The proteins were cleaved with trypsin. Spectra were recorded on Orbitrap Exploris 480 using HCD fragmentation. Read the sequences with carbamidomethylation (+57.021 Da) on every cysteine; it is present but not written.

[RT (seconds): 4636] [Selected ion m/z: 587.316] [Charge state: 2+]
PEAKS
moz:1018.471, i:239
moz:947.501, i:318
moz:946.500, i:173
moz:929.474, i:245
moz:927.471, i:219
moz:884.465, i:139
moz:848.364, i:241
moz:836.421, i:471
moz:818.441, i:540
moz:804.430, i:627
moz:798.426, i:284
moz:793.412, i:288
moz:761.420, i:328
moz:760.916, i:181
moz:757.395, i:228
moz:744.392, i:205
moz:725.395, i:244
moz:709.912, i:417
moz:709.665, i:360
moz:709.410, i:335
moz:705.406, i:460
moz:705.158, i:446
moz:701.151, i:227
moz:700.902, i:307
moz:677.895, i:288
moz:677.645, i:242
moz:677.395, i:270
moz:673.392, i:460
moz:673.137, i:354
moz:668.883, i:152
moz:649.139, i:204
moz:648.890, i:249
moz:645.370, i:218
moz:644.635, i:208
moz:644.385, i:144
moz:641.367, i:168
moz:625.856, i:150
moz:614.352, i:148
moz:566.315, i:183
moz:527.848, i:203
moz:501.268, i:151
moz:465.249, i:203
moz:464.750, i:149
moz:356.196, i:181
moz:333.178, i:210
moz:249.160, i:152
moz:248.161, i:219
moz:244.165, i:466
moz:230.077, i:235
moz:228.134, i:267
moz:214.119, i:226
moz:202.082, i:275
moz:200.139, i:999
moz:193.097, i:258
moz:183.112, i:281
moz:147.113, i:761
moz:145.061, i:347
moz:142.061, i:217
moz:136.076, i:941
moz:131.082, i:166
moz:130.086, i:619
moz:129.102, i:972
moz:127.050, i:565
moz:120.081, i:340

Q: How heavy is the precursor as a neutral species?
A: The expression (m/z − 1.00728) × 2 evaluates to 1172.617 Da.

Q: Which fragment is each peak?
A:
147.113: y1 +K
244.165: y2 +P
501.268: y4 +EQ
614.352: y5 +L
761.420: y6 +F
818.441: y7 +G
946.500: y8 +Q
228.134: b2 +NL
356.196: b3 +Q
129.102: y1-H2O
130.086: y1-NH3
744.392: y6-NH3
929.474: y8-NH3
464.750: y8-H2O++
200.139: a2
120.081: imm(F)

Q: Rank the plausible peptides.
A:
- NLQGFLEQPK, almost certain